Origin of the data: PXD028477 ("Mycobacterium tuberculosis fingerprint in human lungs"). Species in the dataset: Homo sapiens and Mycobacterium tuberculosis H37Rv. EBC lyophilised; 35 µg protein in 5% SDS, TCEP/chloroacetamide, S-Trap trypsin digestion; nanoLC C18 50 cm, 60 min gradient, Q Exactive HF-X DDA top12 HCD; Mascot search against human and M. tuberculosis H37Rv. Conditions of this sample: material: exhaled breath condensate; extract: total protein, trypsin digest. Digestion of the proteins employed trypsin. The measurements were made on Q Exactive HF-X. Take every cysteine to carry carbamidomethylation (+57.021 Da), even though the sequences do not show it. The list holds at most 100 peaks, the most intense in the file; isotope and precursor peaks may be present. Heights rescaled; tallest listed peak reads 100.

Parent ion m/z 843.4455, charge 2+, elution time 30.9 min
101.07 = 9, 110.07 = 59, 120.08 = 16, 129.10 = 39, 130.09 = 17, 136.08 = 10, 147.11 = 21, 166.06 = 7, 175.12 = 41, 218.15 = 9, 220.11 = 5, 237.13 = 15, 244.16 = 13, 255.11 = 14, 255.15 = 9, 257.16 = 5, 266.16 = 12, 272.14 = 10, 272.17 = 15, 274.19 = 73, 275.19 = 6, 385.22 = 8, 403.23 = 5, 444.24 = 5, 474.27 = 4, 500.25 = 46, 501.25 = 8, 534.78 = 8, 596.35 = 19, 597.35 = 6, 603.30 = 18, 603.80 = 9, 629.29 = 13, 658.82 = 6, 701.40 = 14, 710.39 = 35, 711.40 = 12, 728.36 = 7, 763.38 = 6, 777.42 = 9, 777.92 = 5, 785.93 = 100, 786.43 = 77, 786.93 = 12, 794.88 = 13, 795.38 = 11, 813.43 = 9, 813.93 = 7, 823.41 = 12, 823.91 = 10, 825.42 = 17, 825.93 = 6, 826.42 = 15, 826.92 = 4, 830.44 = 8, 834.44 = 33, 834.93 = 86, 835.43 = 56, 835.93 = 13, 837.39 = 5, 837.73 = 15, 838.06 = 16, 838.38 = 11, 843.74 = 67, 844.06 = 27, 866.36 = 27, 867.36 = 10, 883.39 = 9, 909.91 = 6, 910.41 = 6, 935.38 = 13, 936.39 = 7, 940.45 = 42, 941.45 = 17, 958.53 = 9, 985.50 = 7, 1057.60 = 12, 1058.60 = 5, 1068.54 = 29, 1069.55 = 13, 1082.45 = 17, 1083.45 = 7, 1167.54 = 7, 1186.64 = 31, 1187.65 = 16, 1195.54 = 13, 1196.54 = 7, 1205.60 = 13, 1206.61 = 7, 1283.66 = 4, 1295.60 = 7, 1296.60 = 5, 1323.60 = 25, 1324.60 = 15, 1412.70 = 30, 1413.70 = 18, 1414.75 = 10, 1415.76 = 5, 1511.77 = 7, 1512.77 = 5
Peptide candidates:
1) DRLDEVKEQVAEVR [confident, 99%]
Molecular formula: C70H120N22O26 | Theoretical neutral mass: 1684.8744 Da | Precursor error: +1.2 ppm | Intensity explained: 47% | Cleavages seen: 12 of 13 | Source protein: Apolipoprotein E (APOE, P02649) | Protein's organism: Homo sapiens
Interpreted peaks: 101.07 imm Q, 175.12 y1, 255.11 b2-17, 257.16 y2-17, 272.14 b2, 274.19 y2, 275.19 y2 13C, 385.22 b3, 403.23 y3, 474.27 y4, 500.25 b4, 501.25 b4 13C, 629.29 b5, 701.40 y6, 728.36 b6, 777.42 y13-17^2, 777.92 y13-17^2 13C, 785.93 y13^2, 786.43 y13^2 13C, 786.93 y13^2 13C2, 830.44 y7, 834.44 prec-18^2, 834.93 prec-17^2, 835.43 prec-17^2 13C, 835.93 prec-17^2 13C2, 958.53 y8, 985.50 b8, 1057.60 y9, 1058.60 y9 13C, 1186.64 y10, 1187.65 y10 13C, 1283.66 b11, 1412.70 b12, 1413.70 b12 13C, 1414.75 y12, 1415.76 y12 13C, 1511.77 b13, 1512.77 b13 13C